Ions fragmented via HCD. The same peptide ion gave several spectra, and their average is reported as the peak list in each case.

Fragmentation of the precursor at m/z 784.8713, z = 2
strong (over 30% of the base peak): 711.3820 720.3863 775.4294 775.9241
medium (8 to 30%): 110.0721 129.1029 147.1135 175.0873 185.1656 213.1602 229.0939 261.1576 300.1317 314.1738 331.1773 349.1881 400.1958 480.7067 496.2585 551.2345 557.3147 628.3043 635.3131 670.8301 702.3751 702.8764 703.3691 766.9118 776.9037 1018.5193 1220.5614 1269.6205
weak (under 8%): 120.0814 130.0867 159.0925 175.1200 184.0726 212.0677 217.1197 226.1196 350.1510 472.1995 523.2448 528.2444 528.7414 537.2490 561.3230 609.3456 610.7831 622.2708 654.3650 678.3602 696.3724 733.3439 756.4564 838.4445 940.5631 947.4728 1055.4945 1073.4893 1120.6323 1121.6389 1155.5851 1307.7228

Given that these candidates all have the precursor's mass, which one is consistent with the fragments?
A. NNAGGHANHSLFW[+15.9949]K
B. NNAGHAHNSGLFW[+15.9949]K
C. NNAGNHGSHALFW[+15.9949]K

Choose A, NNAGGHANHSLFW[+15.9949]K.

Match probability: 0.99
Marked peaks:
y1: 147.1135
y2: 349.1881
y3: 496.2585
y4: 609.3456
y5: 696.3724
y7: 947.4728
y8: 1018.5193
y11: 1269.6205
y11^2: 635.3131
y12^2: 670.8301
b2: 229.0939
b3: 300.1317
b6: 551.2345
b7: 622.2708
b10^2: 480.7067
b11: 1073.4893
b11^2: 537.2490
b12: 1220.5614
b12^2: 610.7831
y1-18: 129.1029
y1-17: 130.0867
y2-18: 331.1773
y5-18: 678.3602
b2-17: 212.0677
b11-18^2: 528.2444
b11-17^2: 528.7414
a6: 523.2448
immonium H: 110.0721
immonium F: 120.0814
immonium W: 159.0925